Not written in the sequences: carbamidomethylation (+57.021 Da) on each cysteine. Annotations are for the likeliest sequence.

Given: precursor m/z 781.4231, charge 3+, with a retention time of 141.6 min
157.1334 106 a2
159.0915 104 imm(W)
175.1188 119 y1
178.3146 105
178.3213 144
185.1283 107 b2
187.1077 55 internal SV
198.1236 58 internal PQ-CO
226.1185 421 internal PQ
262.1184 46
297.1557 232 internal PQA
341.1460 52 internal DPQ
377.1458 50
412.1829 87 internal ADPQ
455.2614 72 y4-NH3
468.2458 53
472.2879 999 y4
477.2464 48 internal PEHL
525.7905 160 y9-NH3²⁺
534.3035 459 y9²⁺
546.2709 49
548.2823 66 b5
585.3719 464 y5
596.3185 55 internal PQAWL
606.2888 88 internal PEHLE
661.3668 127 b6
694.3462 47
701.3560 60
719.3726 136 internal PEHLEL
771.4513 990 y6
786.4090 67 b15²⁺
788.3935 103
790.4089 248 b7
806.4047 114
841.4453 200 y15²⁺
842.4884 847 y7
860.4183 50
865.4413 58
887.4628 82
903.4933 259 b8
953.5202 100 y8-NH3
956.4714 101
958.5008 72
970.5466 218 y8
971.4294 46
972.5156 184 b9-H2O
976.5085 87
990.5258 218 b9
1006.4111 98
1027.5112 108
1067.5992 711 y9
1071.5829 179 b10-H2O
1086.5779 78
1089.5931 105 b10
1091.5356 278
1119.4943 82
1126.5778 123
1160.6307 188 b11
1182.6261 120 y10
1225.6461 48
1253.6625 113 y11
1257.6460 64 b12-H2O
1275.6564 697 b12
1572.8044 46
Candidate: IAPEHLELSVADPQAWLPSIR - very strong, 99%
Modified residues: none | Calculated mass: 2341.2430 Da | Error: +1.9 ppm | Intensity explained: 82% | Bonds covered: 15 of 20 | Precursor neutral mass: 2341.247 Da

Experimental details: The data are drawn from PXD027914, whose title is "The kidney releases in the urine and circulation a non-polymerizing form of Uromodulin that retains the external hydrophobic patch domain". Sample conditions: organism: Homo sapiens; method: Orbitrap Fusion Lumos, trypsin digest, EThcD. The proteins underwent trypsin digestion. MS2 fragmentation method: HCD.